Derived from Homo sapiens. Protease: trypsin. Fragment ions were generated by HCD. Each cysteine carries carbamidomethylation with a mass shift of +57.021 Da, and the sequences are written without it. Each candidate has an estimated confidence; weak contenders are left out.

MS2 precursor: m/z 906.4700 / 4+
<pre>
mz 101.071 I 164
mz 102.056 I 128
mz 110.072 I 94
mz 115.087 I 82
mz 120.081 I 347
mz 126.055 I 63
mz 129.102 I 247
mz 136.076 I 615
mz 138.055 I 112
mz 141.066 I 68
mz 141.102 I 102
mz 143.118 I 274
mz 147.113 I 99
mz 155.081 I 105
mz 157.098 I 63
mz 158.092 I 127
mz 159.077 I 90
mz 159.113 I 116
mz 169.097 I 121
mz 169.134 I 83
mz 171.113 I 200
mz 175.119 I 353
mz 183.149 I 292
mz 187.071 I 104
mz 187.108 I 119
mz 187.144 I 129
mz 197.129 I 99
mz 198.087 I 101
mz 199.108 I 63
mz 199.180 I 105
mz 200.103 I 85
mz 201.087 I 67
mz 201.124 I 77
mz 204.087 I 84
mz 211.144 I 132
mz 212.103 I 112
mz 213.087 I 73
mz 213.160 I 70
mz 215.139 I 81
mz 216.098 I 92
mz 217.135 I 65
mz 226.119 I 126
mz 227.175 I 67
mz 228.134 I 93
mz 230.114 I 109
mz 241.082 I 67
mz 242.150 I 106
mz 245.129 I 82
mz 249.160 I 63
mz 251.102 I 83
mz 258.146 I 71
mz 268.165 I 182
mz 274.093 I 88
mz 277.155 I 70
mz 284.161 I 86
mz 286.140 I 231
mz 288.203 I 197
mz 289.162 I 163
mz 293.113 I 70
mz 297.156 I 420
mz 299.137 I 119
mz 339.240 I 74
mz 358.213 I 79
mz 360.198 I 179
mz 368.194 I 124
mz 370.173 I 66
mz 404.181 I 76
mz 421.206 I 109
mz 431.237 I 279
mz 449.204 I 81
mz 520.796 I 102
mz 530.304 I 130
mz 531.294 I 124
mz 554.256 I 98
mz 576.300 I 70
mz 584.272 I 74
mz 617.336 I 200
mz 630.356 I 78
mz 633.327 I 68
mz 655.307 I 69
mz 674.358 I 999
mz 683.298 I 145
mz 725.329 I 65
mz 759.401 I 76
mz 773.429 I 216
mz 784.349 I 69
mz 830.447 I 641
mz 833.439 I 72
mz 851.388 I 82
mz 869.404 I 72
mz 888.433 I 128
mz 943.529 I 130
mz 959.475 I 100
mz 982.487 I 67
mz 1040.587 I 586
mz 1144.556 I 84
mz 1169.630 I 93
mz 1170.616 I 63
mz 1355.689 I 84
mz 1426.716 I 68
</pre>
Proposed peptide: GLDYYTGVIYEAVLLQTPAQAGEEPLGVGSVAAGGR via the M+1 peak, probability 90%
PTMs: none
Theoretical neutral mass: 3620.8362 Da
Backbone bonds with an ion: 19 of 35
Protein match: Histidine--tRNA ligase, cytoplasmic (HARS1, P12081)
Taxon: Homo sapiens
Fragment annotation: 175.119 y1; 289.162 y3; 360.198 y4; 431.237 y5; 530.304 y6; 617.336 y7; 674.358 y8; 773.429 y9; 830.447 y10; 943.529 y11; 1040.587 y12; 520.796 y12^2+; 1169.630 y13; 1355.689 y15; 1426.716 y16; 171.113 b2; 286.140 b3; 449.204 b4; 869.404 b8; 982.487 b9; 158.092 y1-NH3; 851.388 b8-H2O; 143.118 a2; 258.146 a3; 421.206 a4; 129.102 internal-GV-CO; 141.066 internal-TG-H2O; 141.102 internal-PA-CO; 157.098 internal-GV; 159.077 internal-TG; 159.113 internal-SV-CO; 169.097 internal-PA; 183.149 internal-PL-CO; 187.071 internal-GE; 187.108 internal-SV; 199.108 internal-TP; 199.180 internal-LL-CO; 200.103 internal-AQ; 201.087 internal-EA; 211.144 internal-PL; 212.103 internal-QT-H2O; 213.160 internal-VI; 227.175 internal-LL; 230.114 internal-QT; 242.150 internal-LQ; 249.160 internal-IY-CO; 268.165 internal-PLG; 277.155 internal-IY; 293.113 internal-YE; 297.156 internal-PAQ; 368.194 internal-PAQA; 554.256 internal-PAQAGE; 101.071 imm(Q); 102.056 imm(E); 136.076 imm(Y)